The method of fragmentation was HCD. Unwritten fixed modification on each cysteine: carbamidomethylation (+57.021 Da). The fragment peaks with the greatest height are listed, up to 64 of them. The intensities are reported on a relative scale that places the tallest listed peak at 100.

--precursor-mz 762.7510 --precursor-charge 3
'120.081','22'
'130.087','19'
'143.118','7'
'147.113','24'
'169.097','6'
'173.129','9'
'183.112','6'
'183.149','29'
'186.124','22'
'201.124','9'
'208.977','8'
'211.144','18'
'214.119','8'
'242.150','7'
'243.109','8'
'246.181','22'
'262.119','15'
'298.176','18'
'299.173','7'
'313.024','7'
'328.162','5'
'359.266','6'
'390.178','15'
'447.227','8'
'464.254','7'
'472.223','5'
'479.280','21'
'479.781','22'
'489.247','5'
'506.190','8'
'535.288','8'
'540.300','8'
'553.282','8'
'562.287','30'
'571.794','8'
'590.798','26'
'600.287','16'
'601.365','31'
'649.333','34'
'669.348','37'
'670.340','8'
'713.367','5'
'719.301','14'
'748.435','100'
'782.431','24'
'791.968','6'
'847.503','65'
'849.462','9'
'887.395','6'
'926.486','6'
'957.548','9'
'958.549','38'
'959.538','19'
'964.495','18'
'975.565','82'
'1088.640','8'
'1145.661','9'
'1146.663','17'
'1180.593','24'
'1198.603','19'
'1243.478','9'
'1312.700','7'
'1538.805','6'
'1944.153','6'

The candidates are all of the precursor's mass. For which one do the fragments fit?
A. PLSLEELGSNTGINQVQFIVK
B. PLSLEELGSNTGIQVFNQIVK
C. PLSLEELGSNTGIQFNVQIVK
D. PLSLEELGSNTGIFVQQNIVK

B.

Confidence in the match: very high
Assigned peaks: imm. F at 120.081, y1-NH3 at 130.087, y1 at 147.113, int. LS-CO at 173.129, int. LS-H2O at 183.112, a2 at 183.149, int. LS at 201.124, b2 at 211.144, int. IQ at 242.150, int. NQ at 243.109, y2 at 246.181, int. FN at 262.119, b3 at 298.176, int. GIQ at 299.173, y3 at 359.266, int. FNQ at 390.178, y8-NH3 2+ at 479.781, int. QVFN at 489.247, b5 at 540.300, y5 at 601.365, b6 at 669.348, y6 at 748.435, b7 at 782.431, y7 at 847.503, b9 at 926.486, y8-NH3 at 958.549, y8 at 975.565, y9 at 1088.640, y10 at 1145.661, b12-H2O at 1180.593, b12 at 1198.603, b15 at 1538.805